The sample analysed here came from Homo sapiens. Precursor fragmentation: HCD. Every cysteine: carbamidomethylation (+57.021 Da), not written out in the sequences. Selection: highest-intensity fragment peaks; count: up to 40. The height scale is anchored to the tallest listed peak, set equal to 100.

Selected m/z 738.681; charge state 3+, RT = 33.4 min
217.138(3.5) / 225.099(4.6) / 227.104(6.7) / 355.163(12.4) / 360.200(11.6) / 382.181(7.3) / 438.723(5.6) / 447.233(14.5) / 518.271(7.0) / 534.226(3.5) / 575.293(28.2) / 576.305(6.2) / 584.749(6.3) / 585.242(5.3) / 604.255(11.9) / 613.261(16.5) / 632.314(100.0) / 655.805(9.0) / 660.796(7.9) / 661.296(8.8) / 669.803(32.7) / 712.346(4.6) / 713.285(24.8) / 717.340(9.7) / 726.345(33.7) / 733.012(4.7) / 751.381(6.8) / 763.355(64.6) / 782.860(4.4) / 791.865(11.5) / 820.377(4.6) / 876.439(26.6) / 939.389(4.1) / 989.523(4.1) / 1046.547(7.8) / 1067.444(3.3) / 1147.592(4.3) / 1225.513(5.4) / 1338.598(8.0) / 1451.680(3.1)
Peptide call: SHSGSEQPEQTGLLMGGASGGAR
Estimated probability: 99%
Mods: none
Chemical formula: C88H144N30O35S
Explained intensity: 95%
From protein: Basal cell adhesion molecule (BCAM, P50895)
Measured neutral mass: 2213.021 Da
Fragment matches: 360.200 is y(4); 447.233 is y(5); 518.271 is y(6); 575.293 is y(7); 632.314 is y(8); 763.355 is y(9); 382.181 is y(9)^2; 876.439 is y(10); 438.723 is y(10)^2; 989.523 is y(11); 1046.547 is y(12); 1147.592 is y(13); 751.381 is y(16)^2; 225.099 is b(2); 713.285 is b(7); 939.389 is b(9); 1067.444 is b(10); 534.226 is b(10)^2; 584.749 is b(11)^2; 1225.513 is b(12); 613.261 is b(12)^2; 1338.598 is b(13); 669.803 is b(13)^2; 1451.680 is b(14); 726.345 is b(14)^2; 791.865 is b(15)^2; 820.377 is b(16)^2; 604.255 is b(12)-18^2; 660.796 is b(13)-18^2; 661.296 is b(13)-17^2; 717.340 is b(14)-18^2; 782.860 is b(15)-18^2; 733.012 is p-17^3; 227.104 is int(PE); 355.163 is int(EQP)